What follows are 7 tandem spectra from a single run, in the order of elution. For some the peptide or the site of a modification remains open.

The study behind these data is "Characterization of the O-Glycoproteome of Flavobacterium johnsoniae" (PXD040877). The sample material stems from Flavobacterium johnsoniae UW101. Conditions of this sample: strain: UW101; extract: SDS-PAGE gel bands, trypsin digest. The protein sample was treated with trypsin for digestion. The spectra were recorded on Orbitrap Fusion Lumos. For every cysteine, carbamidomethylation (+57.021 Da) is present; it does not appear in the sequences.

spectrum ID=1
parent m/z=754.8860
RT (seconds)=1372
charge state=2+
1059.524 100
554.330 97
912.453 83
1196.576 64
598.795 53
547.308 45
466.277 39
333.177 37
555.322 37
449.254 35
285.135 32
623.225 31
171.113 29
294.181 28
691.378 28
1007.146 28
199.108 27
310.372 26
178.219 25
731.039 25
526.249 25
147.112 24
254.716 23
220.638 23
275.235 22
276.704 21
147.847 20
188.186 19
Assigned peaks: none made
Peptide: no confident match

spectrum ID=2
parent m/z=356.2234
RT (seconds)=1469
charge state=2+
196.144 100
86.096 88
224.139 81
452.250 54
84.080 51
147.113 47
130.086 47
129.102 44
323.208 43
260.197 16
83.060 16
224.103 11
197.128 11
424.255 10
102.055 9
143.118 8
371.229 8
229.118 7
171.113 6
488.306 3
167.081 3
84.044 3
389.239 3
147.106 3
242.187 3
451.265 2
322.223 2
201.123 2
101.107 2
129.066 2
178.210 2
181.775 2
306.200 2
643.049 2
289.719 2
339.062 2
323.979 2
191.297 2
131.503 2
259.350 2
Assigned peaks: none made
Peptide: no peptide assigned

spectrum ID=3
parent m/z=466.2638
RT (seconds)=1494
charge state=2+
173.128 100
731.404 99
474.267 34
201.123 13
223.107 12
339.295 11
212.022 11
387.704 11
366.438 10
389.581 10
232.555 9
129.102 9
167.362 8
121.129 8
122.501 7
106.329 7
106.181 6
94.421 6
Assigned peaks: none made
Peptide: unknown

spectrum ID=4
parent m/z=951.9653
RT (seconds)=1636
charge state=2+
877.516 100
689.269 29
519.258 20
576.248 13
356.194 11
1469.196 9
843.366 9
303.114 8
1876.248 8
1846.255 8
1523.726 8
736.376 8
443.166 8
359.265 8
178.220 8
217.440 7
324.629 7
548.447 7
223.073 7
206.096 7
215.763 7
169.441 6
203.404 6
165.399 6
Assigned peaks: none made
Peptide: unassigned

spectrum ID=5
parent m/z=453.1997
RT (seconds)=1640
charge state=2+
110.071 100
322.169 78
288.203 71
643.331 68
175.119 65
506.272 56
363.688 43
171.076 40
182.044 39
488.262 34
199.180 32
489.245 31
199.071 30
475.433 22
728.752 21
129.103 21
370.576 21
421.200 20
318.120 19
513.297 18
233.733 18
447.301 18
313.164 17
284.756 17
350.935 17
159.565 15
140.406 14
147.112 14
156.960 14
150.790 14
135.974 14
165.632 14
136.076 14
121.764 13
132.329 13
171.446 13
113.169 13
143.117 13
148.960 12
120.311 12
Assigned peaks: none made
Peptide: unassigned

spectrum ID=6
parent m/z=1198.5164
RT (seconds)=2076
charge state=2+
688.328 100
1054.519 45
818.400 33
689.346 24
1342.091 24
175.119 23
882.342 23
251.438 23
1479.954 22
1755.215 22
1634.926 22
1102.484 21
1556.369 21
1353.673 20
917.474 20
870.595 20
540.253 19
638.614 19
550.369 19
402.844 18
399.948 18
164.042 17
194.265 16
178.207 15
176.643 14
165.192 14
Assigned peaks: none made
Peptide: no reliable match

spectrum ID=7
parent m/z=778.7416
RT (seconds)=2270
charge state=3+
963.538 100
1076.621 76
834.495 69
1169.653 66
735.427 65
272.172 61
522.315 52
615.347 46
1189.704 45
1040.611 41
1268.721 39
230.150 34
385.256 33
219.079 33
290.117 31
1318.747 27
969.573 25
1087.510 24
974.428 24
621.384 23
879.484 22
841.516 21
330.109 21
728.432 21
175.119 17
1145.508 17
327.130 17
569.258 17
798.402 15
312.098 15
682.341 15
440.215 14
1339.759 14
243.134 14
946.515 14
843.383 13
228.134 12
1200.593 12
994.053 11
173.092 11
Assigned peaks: none made
Peptide: unassigned